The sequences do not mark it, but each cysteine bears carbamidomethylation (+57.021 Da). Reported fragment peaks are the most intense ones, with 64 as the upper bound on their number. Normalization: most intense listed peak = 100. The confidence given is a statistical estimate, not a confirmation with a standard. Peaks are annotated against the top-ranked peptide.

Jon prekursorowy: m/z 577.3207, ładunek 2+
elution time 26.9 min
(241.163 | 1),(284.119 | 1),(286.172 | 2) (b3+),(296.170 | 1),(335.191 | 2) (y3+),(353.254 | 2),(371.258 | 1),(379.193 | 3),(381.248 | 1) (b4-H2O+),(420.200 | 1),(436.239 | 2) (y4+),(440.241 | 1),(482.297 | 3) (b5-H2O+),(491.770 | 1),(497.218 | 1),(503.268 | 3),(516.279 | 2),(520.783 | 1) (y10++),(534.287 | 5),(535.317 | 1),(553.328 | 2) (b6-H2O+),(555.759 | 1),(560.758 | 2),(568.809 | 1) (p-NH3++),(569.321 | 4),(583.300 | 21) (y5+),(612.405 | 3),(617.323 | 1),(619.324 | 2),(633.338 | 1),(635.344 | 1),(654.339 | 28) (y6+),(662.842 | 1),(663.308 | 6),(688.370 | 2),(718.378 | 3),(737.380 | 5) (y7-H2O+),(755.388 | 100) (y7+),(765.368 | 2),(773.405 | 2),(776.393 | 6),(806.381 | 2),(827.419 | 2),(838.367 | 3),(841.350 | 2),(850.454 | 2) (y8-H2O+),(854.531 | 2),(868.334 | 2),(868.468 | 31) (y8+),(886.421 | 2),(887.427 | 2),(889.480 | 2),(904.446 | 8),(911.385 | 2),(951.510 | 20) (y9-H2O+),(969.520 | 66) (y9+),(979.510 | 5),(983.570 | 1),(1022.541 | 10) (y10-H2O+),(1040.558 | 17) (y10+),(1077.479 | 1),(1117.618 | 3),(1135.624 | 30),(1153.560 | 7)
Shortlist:
1. LATLTAFTTSK | 0.99
Molecular formula: C52H88N12O17
Matched intensity: 69%
Bond coverage: 8 of 10
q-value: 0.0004
Source protein: Glycolipid transfer protein domain-containing protein (PDIGIT_LOCUS157, A0A9W4TZ33)
Position in protein: 182-192
Specificity: one end was not made by the enzyme
Stretches of unproven order: T9-K11

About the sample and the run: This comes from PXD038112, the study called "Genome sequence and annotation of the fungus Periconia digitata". Sample species: Periconia digitata. The protease here was trypsin. Note that the instrument was timsTOF Pro.